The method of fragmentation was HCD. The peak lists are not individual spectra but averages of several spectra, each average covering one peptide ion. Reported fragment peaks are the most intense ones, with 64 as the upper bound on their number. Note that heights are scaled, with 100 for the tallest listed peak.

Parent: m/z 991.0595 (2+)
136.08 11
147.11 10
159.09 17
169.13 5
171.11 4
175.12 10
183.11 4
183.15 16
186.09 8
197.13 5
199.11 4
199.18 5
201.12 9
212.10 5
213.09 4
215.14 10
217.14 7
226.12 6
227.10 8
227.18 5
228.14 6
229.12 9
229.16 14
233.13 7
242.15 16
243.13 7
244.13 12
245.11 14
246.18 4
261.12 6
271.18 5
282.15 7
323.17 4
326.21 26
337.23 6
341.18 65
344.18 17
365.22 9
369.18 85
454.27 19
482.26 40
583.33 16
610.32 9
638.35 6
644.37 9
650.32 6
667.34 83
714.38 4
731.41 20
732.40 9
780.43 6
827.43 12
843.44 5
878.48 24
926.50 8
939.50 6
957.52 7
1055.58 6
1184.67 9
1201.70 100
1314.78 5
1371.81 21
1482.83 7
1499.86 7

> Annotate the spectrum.
147.11 y1
246.18 y2
644.37 y6
731.41 y7
878.48 y8
1201.70 y11
1314.78 y12
1371.81 y13
1499.86 y14
213.09 b2
369.18 b4
482.26 b5
610.32 b6
667.34 b7
780.43 b8
229.16 y2-NH3
714.38 y7-NH3
1184.67 y11-NH3
1482.83 y14-NH3
650.32 b7-NH3
341.18 a4
454.27 a5
171.11 int. GL
186.09 int. QG
199.18 int. LL-CO
227.18 int. LL
228.14 int. NL
242.15 int. IQ

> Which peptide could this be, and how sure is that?
Q(pyro)TGVIQGLPLLFSGNNLVK (confident)

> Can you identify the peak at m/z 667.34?
m/z 667.34 is assigned as b7, that is, the first 7 residues (QTGVIQG), charge 1+.

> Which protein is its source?
N-acetylmuramoyl-L-alanine amidase AmiB (amiB, P26365), residues 65 to 83.